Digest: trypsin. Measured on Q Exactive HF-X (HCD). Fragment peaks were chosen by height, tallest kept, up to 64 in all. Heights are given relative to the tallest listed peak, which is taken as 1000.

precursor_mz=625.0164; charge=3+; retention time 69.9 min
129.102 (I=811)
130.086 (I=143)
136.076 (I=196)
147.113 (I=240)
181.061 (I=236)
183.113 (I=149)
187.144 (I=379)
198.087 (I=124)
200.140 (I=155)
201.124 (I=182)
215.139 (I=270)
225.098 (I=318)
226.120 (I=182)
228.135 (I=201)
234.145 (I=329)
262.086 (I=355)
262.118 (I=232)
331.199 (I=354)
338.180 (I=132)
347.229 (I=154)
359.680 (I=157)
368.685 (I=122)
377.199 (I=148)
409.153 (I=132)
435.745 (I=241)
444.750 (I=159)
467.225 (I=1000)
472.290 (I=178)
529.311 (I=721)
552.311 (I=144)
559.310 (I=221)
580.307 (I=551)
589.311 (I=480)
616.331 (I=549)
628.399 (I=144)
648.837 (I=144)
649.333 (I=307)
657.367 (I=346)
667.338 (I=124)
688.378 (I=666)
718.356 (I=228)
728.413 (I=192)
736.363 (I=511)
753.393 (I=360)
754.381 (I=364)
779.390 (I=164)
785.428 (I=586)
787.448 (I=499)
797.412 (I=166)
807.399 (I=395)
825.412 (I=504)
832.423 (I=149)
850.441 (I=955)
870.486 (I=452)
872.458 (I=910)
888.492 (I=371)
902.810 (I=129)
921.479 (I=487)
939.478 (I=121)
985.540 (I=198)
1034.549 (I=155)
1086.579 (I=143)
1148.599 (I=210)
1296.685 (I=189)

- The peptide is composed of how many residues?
  18 residues.

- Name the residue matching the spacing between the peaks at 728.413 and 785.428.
  Subtraction gives 57.015, which matches the residue mass of glycine (G) (57.021).

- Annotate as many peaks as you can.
  y_4 472.290
y_5 +G 529.311
y_6 +Q 657.367
y_7 +A 728.413
y_8 +G 785.428
y_9 +S 872.458
y_10 +L 985.540
y_11 +T 1086.579
b_5 589.311
b_6 +V 688.378
b_7 +V 787.448
b_8 +T 888.492
b_8 2+ 444.750
y_4-NH3 2+ 228.135
y_17-NH3 2+ 850.441
b_8-H2O 870.486
b_8-H2O 2+ 435.745

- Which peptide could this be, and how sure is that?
  1. RIGFDVVTLSGAQGPLSR (99%)
Probable second peptide in the scan: HSLEISSALNM(ox)FNIAPHGPDISK, charge 4, m/z 624.32; its peaks: y_1 147.113, b_2 225.098, y_2 234.145, b_3 338.180, y_3 347.229, b_4 467.225, y_5 559.310, b_5 580.307, y_6 616.331, b_6 667.338, y_7 753.393, b_8 825.412, y_9 921.479